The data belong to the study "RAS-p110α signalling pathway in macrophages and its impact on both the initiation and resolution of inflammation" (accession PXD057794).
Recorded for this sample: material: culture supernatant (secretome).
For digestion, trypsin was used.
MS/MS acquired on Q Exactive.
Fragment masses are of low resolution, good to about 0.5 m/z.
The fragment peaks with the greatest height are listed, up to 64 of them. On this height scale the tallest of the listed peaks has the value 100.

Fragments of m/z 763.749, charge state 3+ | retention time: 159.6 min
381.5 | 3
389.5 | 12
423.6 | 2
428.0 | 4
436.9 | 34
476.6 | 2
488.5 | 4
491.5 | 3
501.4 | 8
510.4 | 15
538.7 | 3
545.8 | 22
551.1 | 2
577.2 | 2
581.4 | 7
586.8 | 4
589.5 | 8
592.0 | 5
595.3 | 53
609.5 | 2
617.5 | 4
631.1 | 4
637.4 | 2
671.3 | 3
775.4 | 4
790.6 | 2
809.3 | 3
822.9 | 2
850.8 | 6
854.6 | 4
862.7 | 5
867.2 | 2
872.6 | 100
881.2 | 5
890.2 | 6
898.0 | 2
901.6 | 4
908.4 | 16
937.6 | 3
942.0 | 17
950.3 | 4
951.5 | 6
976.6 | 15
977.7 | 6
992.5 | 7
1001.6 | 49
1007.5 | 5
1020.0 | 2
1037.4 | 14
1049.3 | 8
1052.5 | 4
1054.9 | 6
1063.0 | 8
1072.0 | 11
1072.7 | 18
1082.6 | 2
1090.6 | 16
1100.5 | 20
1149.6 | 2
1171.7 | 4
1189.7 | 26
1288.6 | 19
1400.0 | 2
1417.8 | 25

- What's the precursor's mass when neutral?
  2288.225 Da, where the mass equals 3 times (m/z − 1.00728).

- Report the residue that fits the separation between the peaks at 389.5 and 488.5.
  With a residue mass of 99.1, valine (V) matches the gap of 99.0.

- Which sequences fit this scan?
  APVIEPSGPELVVEPGETVTLR
Estimated confidence: very high

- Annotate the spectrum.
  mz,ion
381.5,b4
389.5,y3
436.9,y8++
488.5,y4
501.4,y9++
510.4,b5
545.8,b11++
589.5,y5
595.3,b12++
775.4,y7
854.6,y8-H2O
872.6,y8
901.6,b18++
942.0,b19-H2O++
1001.6,y9 or b20++
1072.7,b11-H2O
1082.6,y10-H2O
1090.6,b11
1100.5,y10
1189.7,b12
1288.6,b13
1417.8,b14

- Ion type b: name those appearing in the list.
  b4, b5, b11, b12, b13, b14 and b18.

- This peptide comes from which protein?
  Macrophage colony-stimulating factor 1 receptor (Csf1r, P09581), residues 20 to 41.

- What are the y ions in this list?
  y3, y4, y5, y7, y8, y9 and y10.

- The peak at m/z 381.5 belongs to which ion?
  The m/z 381.5 peak is b4, meaning the first 4 residues (APVI), charge 1+.